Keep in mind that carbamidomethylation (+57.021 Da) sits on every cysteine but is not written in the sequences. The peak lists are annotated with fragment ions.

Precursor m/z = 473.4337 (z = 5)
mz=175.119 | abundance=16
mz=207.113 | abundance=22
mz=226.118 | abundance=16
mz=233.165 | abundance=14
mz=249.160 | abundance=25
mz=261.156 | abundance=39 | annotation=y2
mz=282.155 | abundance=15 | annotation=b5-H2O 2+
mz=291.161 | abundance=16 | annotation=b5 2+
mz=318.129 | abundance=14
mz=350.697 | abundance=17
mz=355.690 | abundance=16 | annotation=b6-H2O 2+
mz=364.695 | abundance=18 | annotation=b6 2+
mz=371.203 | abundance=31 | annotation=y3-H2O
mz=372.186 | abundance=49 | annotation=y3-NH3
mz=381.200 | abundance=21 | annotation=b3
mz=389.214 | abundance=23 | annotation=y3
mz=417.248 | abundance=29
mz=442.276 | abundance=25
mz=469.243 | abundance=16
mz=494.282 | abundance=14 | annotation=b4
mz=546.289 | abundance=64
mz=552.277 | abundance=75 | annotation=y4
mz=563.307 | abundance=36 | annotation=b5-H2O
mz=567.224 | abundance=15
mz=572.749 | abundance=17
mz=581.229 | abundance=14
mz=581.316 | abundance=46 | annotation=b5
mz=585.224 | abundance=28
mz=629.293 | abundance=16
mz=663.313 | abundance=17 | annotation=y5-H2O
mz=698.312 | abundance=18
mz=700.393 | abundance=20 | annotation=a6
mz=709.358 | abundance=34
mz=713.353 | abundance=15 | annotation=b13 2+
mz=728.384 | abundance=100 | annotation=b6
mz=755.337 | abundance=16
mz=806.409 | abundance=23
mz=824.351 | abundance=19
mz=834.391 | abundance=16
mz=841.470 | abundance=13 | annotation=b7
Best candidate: RHSLSFLSDSSHALGSEYQNK
Match probability: 0.90
Elemental formula: C101H155N31O35
Mass error: +0.8 ppm
Neutral mass: 2362.132 Da

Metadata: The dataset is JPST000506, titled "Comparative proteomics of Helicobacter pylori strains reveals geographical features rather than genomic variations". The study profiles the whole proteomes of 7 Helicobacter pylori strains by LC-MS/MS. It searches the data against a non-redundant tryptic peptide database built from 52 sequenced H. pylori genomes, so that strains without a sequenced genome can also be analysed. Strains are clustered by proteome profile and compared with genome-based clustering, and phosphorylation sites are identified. The sample: organism: Helicobacter pylori. The protease here was trypsin.